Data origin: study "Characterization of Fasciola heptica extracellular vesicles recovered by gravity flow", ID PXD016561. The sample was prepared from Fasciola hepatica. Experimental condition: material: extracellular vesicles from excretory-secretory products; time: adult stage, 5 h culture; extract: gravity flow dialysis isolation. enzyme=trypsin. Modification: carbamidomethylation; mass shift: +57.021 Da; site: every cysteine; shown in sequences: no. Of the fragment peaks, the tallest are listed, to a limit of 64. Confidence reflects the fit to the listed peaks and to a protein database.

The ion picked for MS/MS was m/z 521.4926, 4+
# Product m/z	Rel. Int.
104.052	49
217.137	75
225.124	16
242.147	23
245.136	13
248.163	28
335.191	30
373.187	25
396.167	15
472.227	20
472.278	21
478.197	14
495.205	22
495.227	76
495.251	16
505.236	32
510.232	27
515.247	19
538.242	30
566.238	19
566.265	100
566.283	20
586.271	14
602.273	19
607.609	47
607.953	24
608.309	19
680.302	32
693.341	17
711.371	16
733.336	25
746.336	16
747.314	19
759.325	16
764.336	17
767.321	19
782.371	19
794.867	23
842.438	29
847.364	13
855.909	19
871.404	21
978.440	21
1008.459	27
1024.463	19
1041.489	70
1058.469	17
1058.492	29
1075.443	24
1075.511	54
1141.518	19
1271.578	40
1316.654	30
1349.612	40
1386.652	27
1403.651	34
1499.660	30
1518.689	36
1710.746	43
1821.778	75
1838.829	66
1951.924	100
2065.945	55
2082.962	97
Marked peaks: 248.16 [y2], 335.19 [y3], 495.23 [y4], 566.27 [y5], 680.30 [y6], 767.32 [y7], 978.44 [y9], 538.24 [y10^2+], 1349.61 [y12], 1710.75 [y15], 1838.83 [y16], 1951.92 [y17], 245.14 [b2], 373.19 [b3], 871.40 [b7], 1008.46 [b8], 1403.65 [b12], 794.87 [b14^2+], 478.20 [y4-NH3], 1058.47 [y10-NH3], 847.36 [y15-NH3^2+], 1821.78 [y16-NH3], 1386.65 [b12-NH3], 1499.66 [b13-H2O], 217.14 [a2], 510.23 [int. PPNSN], 104.05 [M immonium]
Match: MLQFVDHHPPNSNACSTK
Reliability: firm, 99%
Elemental formula: C88H135N27O28S2 | Error: +0.1 ppm | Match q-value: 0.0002